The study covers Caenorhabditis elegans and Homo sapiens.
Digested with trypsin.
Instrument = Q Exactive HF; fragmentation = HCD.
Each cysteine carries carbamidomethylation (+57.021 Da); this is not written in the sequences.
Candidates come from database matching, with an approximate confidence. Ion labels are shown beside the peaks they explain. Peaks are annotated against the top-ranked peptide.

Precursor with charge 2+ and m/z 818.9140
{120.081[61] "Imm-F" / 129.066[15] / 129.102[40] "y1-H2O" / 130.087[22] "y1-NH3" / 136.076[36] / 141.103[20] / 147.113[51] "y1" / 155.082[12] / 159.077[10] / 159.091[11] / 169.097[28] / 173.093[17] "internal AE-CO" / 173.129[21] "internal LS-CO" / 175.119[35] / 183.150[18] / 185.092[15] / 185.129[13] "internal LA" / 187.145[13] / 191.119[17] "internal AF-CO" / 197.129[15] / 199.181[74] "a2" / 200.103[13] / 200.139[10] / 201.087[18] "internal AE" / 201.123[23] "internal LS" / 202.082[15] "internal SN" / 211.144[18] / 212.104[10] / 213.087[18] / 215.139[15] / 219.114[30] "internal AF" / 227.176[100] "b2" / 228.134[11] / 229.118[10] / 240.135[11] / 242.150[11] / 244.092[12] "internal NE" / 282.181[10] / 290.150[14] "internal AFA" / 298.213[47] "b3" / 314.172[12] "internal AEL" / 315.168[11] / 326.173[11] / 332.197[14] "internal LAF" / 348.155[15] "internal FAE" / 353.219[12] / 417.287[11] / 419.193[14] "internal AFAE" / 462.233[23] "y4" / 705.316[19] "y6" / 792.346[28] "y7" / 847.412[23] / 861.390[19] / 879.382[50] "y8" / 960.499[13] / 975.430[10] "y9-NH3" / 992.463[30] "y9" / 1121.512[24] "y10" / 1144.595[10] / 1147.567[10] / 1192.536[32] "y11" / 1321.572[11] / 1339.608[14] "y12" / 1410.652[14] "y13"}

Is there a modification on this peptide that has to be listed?
No, none to report.

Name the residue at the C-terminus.
Lysine, written K.

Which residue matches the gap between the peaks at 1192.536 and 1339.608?
For a gap of 147.072, the match is phenylalanine (F), with residue mass 147.068.

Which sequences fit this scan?
ILAFAELSSNENNSK
Confidence: secure
Alternative assignments: none

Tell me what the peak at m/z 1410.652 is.
m/z 1410.652 = y13; the last 13 residues (AFAELSSNENNSK), charge 1+.

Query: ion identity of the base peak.
You are looking at b2 at m/z 227.176, which corresponds to the first 2 residues (IL), charge 1+.

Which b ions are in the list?
b2 and b3.